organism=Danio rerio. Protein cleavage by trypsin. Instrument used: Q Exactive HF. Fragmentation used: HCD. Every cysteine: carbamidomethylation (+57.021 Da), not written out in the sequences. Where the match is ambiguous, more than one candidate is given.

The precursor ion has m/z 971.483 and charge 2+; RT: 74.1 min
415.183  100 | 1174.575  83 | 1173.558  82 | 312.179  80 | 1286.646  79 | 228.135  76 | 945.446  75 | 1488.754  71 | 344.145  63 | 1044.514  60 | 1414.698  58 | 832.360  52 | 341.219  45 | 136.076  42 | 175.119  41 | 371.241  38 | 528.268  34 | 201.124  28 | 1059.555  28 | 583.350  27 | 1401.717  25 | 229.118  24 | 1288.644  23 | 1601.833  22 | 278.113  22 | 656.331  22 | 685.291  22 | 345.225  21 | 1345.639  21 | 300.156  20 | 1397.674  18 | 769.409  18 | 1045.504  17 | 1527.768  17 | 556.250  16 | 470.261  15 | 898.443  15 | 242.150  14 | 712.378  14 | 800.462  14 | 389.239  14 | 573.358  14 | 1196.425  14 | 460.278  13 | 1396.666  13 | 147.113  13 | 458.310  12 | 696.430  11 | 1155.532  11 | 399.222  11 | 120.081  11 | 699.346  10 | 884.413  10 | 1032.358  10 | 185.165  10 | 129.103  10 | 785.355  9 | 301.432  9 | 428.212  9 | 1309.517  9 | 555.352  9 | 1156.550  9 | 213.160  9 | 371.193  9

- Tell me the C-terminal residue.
  R, that is, arginine.

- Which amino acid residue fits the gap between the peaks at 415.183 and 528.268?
  The spacing comes out at 113.085. That corresponds to leucine or isoleucine (L/I), residue mass 113.084.

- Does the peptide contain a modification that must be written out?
  No.

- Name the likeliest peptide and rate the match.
  DIDALQLEVLFEEDHR - 99%

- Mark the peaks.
  b(4) (415.183), y(9) (1173.558), y(2) (312.179), y(10) (1286.646), y(7) (945.446), b(3) (344.145), y(8) (1044.514), y(11) (1414.698), y(6) (832.360), y(1) (175.119), b(5) (528.268), a(2) (201.124), b(2) (229.118), b(6) (656.331), y(5) (685.291), int IDA (300.156), y(11)-NH3 (1397.674), b(7) (769.409), y(12) (1527.768), y(4) (556.250), int QLEV (470.261), b(8) (898.443), int LQ (242.150), y(9)-H2O (1155.532), Imm-F (120.081), y(11)-NH3++ (699.346), int VL-CO (185.165), int DALQ (428.212), int VL (213.160), int QLE (371.193)
Probably mixed in: LNIISNLDCVNEVIGIR (2+, m/z 971.53): b(2) (228.135), b(3) (341.219), y(3) (345.225), y(4) (458.310), y(7) (800.462), y(12) (1401.717), y(13) (1488.754), y(14) (1601.833)